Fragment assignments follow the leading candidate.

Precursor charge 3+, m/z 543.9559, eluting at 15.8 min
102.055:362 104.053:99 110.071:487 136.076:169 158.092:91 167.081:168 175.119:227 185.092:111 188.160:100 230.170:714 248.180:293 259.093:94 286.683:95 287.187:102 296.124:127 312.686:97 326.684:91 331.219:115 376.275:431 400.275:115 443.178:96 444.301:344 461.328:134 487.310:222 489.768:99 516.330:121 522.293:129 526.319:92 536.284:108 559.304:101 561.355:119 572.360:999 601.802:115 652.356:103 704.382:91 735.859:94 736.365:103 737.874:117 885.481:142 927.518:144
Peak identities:
mz,ion
175.119,y1 +R
559.304,y5
287.187,b1 +[TMT6plex]-G
536.284,b8++
601.802,b9++ +M
158.092,y1-NH3
102.055,immonium E
104.053,immonium M
230.170,whole tag
Proposed sequence: [TMT6plex]-GDRAEEAIMVPGR
Match probability: 90%
PTMs: a TMT 6/10/11-plex tag on the N-terminus; Theoretical neutral mass: 1628.8507 Da; Explained intensity: 25%; Cleavages seen: 4 of 12; Protein match: Collagen alpha-1(XIV) chain (COL14A1, P32018); Residues: 781-793

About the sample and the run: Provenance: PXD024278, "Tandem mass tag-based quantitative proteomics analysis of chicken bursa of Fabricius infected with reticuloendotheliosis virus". The sample analysed here came from Gallus gallus. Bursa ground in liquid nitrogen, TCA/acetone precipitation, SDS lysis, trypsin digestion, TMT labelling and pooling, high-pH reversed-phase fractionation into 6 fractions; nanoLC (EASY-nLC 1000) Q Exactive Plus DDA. Recorded for this sample: strain: specific-pathogen-free chicken; material: bursa of Fabricius; fraction: 5. Enzymatic digestion was performed using trypsin. Recorded with HCD fragmentation (instrument: Q Exactive Plus).